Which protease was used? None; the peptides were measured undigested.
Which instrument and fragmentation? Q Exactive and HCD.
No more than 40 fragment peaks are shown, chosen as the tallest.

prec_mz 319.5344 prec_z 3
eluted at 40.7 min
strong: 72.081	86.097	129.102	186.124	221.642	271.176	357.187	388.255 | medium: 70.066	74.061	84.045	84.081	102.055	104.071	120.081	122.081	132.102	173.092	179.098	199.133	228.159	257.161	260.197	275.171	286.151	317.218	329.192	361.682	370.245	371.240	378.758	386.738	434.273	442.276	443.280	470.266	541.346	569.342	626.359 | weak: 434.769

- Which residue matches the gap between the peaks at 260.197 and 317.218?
  Here the gap is 57.021, a match for glycine (G) with its residue mass of 57.021.

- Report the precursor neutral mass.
  955.581 Da, obtained as 3 × (m/z − 1.00728).

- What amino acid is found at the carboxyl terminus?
  It is leucine or isoleucine (L/I).

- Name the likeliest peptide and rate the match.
  AERLVAGKL
Reliability: 99%

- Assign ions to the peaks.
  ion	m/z
Imm-V	72.081
Imm-E-H2O	84.045
Imm-K-NH3	84.081
Imm-L/I	86.097
Imm-E	102.055
y(1)	132.102
a(2)	173.092
b(3)++	179.098
GK internal	186.124
AGK internal	257.161
y(2)	260.197
ER internal	286.151
y(3)	317.218
a(3)	329.192
b(3)	357.187
y(7)-NH3++	370.245
y(7)++	378.758
y(4)	388.255
y(8)-H2O++	434.273
y(8)-NH3++	434.769
y(8)++	443.280
a(5)	541.346
b(5)	569.342

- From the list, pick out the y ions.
  y1, y2, y3, y4, y7 and y8.

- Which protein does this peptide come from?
  Dolichyl-diphosphooligosaccharide--protein glycosyltransferase subunit 1 (RPN1, P04843), residues 569 to 577.